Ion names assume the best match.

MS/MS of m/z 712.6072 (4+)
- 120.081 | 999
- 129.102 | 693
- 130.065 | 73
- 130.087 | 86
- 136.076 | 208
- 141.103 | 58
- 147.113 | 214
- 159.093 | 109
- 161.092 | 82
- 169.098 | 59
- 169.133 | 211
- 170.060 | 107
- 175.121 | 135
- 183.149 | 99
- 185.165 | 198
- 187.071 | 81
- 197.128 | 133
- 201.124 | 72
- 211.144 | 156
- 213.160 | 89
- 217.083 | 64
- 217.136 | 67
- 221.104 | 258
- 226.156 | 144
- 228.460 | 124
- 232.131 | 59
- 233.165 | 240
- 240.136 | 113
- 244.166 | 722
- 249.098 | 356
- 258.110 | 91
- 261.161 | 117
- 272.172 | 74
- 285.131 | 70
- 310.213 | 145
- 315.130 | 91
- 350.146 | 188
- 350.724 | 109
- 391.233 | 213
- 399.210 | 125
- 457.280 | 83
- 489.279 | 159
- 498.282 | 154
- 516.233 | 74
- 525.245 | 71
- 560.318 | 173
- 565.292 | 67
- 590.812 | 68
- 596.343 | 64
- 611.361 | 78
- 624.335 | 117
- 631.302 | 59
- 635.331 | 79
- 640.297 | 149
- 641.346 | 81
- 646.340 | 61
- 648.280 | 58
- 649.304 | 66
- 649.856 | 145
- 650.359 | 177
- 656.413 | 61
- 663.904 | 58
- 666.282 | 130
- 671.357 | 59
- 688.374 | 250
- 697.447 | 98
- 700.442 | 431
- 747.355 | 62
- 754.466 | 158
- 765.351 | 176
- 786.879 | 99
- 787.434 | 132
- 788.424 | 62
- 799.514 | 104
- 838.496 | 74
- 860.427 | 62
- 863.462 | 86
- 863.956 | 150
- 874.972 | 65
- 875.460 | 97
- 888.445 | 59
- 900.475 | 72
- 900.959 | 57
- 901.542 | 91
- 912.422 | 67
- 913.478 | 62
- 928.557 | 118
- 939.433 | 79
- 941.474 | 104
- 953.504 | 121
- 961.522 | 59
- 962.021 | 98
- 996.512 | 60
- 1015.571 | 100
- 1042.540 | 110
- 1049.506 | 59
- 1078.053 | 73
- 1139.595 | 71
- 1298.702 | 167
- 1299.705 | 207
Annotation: 120.081 -> imm F | 129.102 -> y1-H2O | 130.087 -> y1-NH3 | 147.113 -> y1 | 221.104 -> a2 | 226.156 -> y2-H2O | 244.166 -> y2 | 249.098 -> b2 | 310.213 -> int VPL | 350.146 -> b3 | 350.724 -> y6^2 | 391.233 -> y3 | 457.280 -> int PLVF | 516.233 -> b9-H2O^2 | 525.245 -> b9^2 | 640.297 -> b11-H2O^2 | 648.280 -> b6-H2O | 649.304 -> b11^2 | 666.282 -> b6 | 700.442 -> y6 | 765.351 -> b7 | 799.514 -> y7 | 912.422 -> b8 | 928.557 -> y8 | 1139.595 -> y19-H2O^2
Sequence: (pyro)-QHTTTNVFHFTFMSEKEVPLVFPK (prob. 0.99)
Modifications: cyclisation to pyroglutamate on the N-terminus
Elemental formula: C134H195N31O36S
Calculated mass: 2846.4102 Da
Precursor error: -3.7 ppm
Matched intensity: 43%
Cleavages seen: 13 of 23
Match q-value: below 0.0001
Organism: Homo sapiens
Measured neutral mass: 2846.400 Da
Stretches of unproven order: Q1-H2, T4-N6, F10-T11, F12-K16, P19-V21
Probably co-isolated: LFSAFSGSSDWDNLIVHSR, 3+, precursor 713.35. Ions: 175.121 -> y1 | 261.161 -> b2 | 399.210 -> y3 | 498.282 -> y4 | 611.361 -> y5 | 838.496 -> y7

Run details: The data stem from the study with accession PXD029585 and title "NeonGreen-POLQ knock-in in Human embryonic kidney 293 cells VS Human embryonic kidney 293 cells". The biological source of the sample is Homo sapiens. Enzyme used for proteolysis: trypsin. Fragmentation: HCD; instrument: Orbitrap Exploris 480.